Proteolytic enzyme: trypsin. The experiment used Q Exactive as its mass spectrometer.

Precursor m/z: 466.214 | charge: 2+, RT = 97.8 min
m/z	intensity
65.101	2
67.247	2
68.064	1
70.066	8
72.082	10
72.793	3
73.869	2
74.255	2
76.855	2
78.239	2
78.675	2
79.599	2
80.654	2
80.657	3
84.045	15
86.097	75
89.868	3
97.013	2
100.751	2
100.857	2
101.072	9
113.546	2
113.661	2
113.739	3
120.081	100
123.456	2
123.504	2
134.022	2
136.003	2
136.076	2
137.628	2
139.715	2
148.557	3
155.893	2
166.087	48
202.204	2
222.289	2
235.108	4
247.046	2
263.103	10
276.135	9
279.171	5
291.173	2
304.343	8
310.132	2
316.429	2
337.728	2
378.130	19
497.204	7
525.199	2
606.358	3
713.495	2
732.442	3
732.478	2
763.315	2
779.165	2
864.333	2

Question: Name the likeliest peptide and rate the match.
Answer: FDDFQLF
P(correct): 0.90

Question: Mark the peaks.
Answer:
- 166.087: y1
- 279.171: y2
- 263.103: b2
- 378.130: b3
- 525.199: b4
- 235.108: a2
- 497.204: a4
- 276.135: int. FQ
- 84.045: Q-NH3 immonium
- 86.097: L/I immonium
- 101.072: Q immonium
- 120.081: F immonium

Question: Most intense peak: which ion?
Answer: The signal at m/z 120.081 corresponds to F immonium, namely the immonium ion of phenylalanine.